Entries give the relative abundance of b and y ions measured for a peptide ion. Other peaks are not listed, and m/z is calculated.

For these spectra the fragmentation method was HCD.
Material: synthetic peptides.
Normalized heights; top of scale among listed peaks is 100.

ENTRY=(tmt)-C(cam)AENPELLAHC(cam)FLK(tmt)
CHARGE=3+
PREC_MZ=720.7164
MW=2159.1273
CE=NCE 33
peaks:
Masse 796.459, Int. 100 (y(4))
Masse 704.323, Int. 98 (b(4))
Masse 467.263, Int. 77 (y(5)(2+))
Masse 636.428, Int. 77 (y(3))
Masse 376.276, Int. 74 (y(1))
Masse 930.419, Int. 46 (b(6))
Masse 489.360, Int. 44 (y(2))
Masse 933.518, Int. 44 (y(5))
Masse 1004.555, Int. 37 (y(6))
Masse 1043.503, Int. 32 (b(7))
Masse 1227.624, Int. 23 (b(9))
Masse 590.281, Int. 21 (b(3))
Masse 502.781, Int. 17 (y(6)(2+))
Masse 762.860, Int. 17 (b(11)(2+))
Masse 1156.587, Int. 17 (b(8))
Masse 682.845, Int. 16 (b(10)(2+))
Masse 615.865, Int. 10 (y(8)(2+))
Masse 390.201, Int. 9 (b(1))
Masse 559.323, Int. 9 (y(7)(2+))
Masse 461.238, Int. 7 (b(2))
Masse 1117.639, Int. 7 (y(7))
Masse 728.913, Int. 5 (y(10)(2+))
Masse 836.395, Int. 3 (b(12)(2+))
Masse 885.974, Int. 2 (y(13)(2+))

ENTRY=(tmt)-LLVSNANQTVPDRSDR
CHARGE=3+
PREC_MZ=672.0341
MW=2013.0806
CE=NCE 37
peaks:
Masse 175.119, Int. 100 (y(1))
Masse 267.143, Int. 66 (y(4)(2+))
Masse 555.407, Int. 60 (b(3))
Masse 456.338, Int. 59 (b(2))
Masse 920.492, Int. 50 (b(15)(2+))
Masse 343.254, Int. 48 (b(1))
Masse 756.482, Int. 47 (b(5))
Masse 836.424, Int. 32 (y(15)(2+))
Masse 642.439, Int. 31 (b(4))
Masse 941.562, Int. 23 (b(7))
Masse 730.348, Int. 20 (y(13)(2+))
Masse 779.882, Int. 20 (y(14)(2+))
Masse 373.183, Int. 17 (y(6)(2+))
Masse 377.178, Int. 15 (y(3))
Masse 745.359, Int. 14 (y(6))
Masse 533.279, Int. 11 (y(4))
Masse 473.241, Int. 10 (y(8)(2+))
Masse 422.717, Int. 7 (y(7)(2+))
Masse 594.292, Int. 6 (y(10)(2+))
Masse 1069.620, Int. 6 (b(8))
Masse 290.146, Int. 5 (y(2))
Masse 537.270, Int. 5 (y(9)(2+))
Masse 629.810, Int. 5 (y(11)(2+))
Masse 686.832, Int. 4 (y(12)(2+))
Masse 945.475, Int. 4 (y(8))
Masse 1481.816, Int. 4 (b(12))
Masse 1269.736, Int. 3 (b(10))
Masse 1187.576, Int. 2 (y(10))

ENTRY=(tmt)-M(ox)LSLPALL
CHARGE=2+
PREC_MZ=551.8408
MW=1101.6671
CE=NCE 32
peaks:
Masse 858.496, Int. 100 (b(6))
Masse 690.406, Int. 98 (b(4))
Masse 245.186, Int. 25 (y(2))
Masse 577.322, Int. 18 (b(3))
Masse 413.276, Int. 13 (y(4))
Masse 971.580, Int. 8 (b(7))
Masse 132.102, Int. 7 (y(1))
Masse 490.290, Int. 4 (b(2))
Masse 377.206, Int. 2 (b(1))
Masse 787.459, Int. 2 (b(5))

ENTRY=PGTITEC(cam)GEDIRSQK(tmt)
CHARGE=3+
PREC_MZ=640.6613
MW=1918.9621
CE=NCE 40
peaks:
Masse 430.779, Int. 100 (y(5)(2+))
Masse 155.081, Int. 51 (b(2))
Masse 256.129, Int. 50 (b(3))
Masse 776.385, Int. 44 (y(11)(2+))
Masse 661.340, Int. 28 (y(9)(2+))
Masse 591.366, Int. 26 (y(3))
Masse 376.276, Int. 25 (y(1))
Masse 725.862, Int. 18 (y(10)(2+))
Masse 832.927, Int. 12 (y(12)(2+))
Masse 581.325, Int. 11 (y(8)(2+))
Masse 911.962, Int. 10 (y(14)(2+))
Masse 488.293, Int. 8 (y(6)(2+))
Masse 883.451, Int. 8 (y(13)(2+))
Masse 504.334, Int. 7 (y(2))
Masse 860.552, Int. 6 (y(5))
Masse 374.237, Int. 3 (y(4)(2+))
Masse 1161.642, Int. 3 (y(8))
Masse 369.213, Int. 2 (b(4))
Masse 975.578, Int. 2 (y(6))
Masse 1321.673, Int. 2 (y(9))
Masse 1551.763, Int. 2 (y(11))

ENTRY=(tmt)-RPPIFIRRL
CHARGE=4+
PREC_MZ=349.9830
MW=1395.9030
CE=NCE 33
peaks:
Masse 457.800, Int. 100 (y(7)(2+))
Masse 352.732, Int. 56 (y(5)(2+))
Masse 506.327, Int. 48 (y(8)(2+))
Masse 193.639, Int. 46 (b(1)(2+))
Masse 409.274, Int. 44 (y(6)(2+))
Masse 347.234, Int. 36 (b(4)(2+))
Masse 420.768, Int. 29 (b(5)(2+))
Masse 242.166, Int. 15 (b(2)(2+))
Masse 290.692, Int. 13 (b(3)(2+))
Masse 337.887, Int. 13 (y(8)(3+))
Masse 288.203, Int. 11 (y(2))
Masse 370.576, Int. 9 (b(7)(3+))
Masse 477.310, Int. 6 (b(6)(2+))
Masse 386.271, Int. 5 (b(1))
Masse 422.610, Int. 5 (b(8)(3+))
Masse 222.656, Int. 3 (y(3)(2+))
Masse 279.198, Int. 3 (y(4)(2+))
Masse 555.361, Int. 3 (b(7)(2+))
Masse 132.102, Int. 2 (y(1))
Masse 305.536, Int. 2 (y(7)(3+))
Masse 444.304, Int. 2 (y(3))
Masse 704.457, Int. 2 (y(5))
Masse 914.593, Int. 2 (y(7))
Masse 693.461, Int. 1 (b(4))
Masse 817.541, Int. 1 (y(6))

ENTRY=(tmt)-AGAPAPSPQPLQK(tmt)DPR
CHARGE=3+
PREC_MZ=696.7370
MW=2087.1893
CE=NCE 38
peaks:
Masse 272.172, Int. 100 (y(2))
Masse 909.020, Int. 22 (b(14)(2+))
Masse 429.266, Int. 18 (b(3))
Masse 597.356, Int. 15 (b(5))
Masse 175.119, Int. 9 (y(1))
Masse 781.441, Int. 6 (b(7))
Masse 358.229, Int. 5 (b(2))
Masse 301.207, Int. 4 (b(1))
Masse 1082.652, Int. 3 (y(7))
Masse 526.319, Int. 2 (b(4))
Masse 654.385, Int. 2 (y(9)(2+))
Masse 830.473, Int. 2 (y(13)(2+))
Masse 1006.552, Int. 2 (b(9))
Masse 746.428, Int. 1 (y(11)(2+))

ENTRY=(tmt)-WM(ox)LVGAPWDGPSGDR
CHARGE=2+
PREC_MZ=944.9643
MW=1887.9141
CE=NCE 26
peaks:
Masse 588.274, Int. 100 (y(6))
Masse 1301.655, Int. 42 (b(9))
Masse 903.496, Int. 17 (b(6))
Masse 986.433, Int. 13 (y(9))
Masse 175.119, Int. 12 (y(1))
Masse 775.437, Int. 12 (b(4))
Masse 1114.491, Int. 11 (y(11))
Masse 416.250, Int. 8 (b(1))
Masse 676.369, Int. 6 (b(3))
Masse 1213.560, Int. 5 (y(12))
Masse 563.285, Int. 4 (b(2))
Masse 832.459, Int. 4 (b(5))
Masse 1057.470, Int. 3 (y(10))
Masse 1326.644, Int. 3 (y(13))
Masse 1714.810, Int. 3 (b(14))
Masse 703.301, Int. 2 (y(7))
Masse 1186.628, Int. 2 (b(8))
Masse 1473.679, Int. 2 (y(14))
Masse 347.167, Int. 1 (y(3))
Masse 531.252, Int. 1 (y(5))

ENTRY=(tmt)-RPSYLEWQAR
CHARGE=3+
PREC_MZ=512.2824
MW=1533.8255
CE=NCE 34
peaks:
Masse 488.277, Int. 100 (b(6)(2+))
Masse 689.337, Int. 90 (y(5))
Masse 560.294, Int. 88 (y(4))
Masse 175.119, Int. 70 (y(1))
Masse 645.346, Int. 67 (b(8)(2+))
Masse 581.316, Int. 38 (b(7)(2+))
Masse 802.421, Int. 30 (y(6))
Masse 374.215, Int. 25 (y(3))
Masse 680.864, Int. 23 (b(9)(2+))
Masse 423.755, Int. 22 (b(5)(2+))
Masse 193.639, Int. 13 (b(1)(2+))
Masse 367.213, Int. 13 (b(4)(2+))
Masse 246.156, Int. 12 (y(2))
Masse 975.546, Int. 11 (b(6))
Masse 285.682, Int. 9 (b(3)(2+))
Masse 1149.569, Int. 8 (y(9))
Masse 386.271, Int. 7 (b(1))
Masse 242.166, Int. 5 (b(2)(2+))
Masse 965.484, Int. 5 (y(7))
Masse 280.651, Int. 4 (y(4)(2+))
Masse 575.288, Int. 4 (y(9)(2+))
Masse 733.419, Int. 4 (b(4))
Masse 846.503, Int. 4 (b(5))
Masse 1161.625, Int. 4 (b(7))